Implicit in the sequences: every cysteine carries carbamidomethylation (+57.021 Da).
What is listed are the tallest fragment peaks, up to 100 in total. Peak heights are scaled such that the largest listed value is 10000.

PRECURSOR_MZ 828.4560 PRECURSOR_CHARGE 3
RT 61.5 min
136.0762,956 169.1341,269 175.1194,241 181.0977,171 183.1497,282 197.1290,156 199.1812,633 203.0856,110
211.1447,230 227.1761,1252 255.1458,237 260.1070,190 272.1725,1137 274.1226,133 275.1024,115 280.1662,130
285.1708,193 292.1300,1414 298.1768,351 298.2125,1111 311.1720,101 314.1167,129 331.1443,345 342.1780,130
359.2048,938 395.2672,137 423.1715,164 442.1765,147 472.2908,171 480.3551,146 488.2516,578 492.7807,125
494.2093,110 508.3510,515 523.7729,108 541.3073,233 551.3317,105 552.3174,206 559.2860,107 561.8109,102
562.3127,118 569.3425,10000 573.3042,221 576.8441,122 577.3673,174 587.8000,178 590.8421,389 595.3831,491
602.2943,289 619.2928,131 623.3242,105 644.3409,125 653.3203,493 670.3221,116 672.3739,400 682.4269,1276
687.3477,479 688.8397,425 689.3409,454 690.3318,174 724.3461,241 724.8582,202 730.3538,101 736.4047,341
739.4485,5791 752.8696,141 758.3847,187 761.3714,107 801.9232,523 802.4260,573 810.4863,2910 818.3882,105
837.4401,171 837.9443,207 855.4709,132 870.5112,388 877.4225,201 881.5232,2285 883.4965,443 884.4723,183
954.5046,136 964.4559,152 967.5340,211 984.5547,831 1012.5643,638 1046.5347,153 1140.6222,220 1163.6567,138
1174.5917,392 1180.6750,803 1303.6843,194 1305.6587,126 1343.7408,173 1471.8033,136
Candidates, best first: {"LLAPLSFQNPVYQMAAGLPLSPR": 0.99}
Precursor error: +2.2 ppm | Explained intensity: 81% | Bond coverage: 19 of 22 | From protein: Disabled homolog 2-interacting protein (DAB2IP, Q5VWQ8) | Residues: 822-844 | Neutral mass: 2482.346 Da | Stretches of unproven order: F7-Q8, P10-V11
Ions assigned: {"569.3425": "y5", "739.4485": "y7", "810.4863": "y8", "881.5232": "y9", "292.1300": "int(YQ)", "682.4269": "y6", "227.1761": "b2", "272.1725": "y2", "298.2125": "b3", "136.0762": "Y immonium", "359.2048": "y3", "984.5547": "b9", "1180.6750": "b11", "1012.5643": "y10", "199.1812": "a2", "488.2516": "int(PVYQ)", "508.3510": "b5", "595.3831": "b6", "687.3477": "int(PLSFQN)", "870.5112": "b8", "298.1768": "int(PLS)", "331.1443": "int(QMA)", "183.1497": "int(PL-CO)", "169.1341": "int(PV-CO)", "175.1194": "y1", "255.1458": "y2-NH3", "211.1447": "int(PL)", "573.3042": "int(PLSFQ)", "1140.6222": "y11", "967.5340": "b9-NH3", "552.3174": "y5-NH3", "1303.6843": "y12", "260.1070": "int(QM)", "690.3318": "int(PVYQMA)", "577.3673": "b6-H2O", "1343.7408": "b12", "472.2908": "y4", "423.1715": "int(YQM)", "197.1290": "int(PV)", "480.3551": "a5", "1163.6567": "b11-NH3", "395.2672": "b4", "1471.8033": "b13", "274.1226": "int(MAA)", "619.2928": "int(PVYQM)", "280.1662": "int(PLS-H2O)", "342.1780": "y3-NH3", "562.3127": "y11-H2O++ isotope", "203.0856": "int(MA)", "494.2093": "int(YQMA)", "551.3317": "y5-H2O", "561.8109": "y11-H2O++", "311.1720": "int(NPV)"}

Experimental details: The analysed material came from Homo sapiens. Acquired with HCD fragmentation.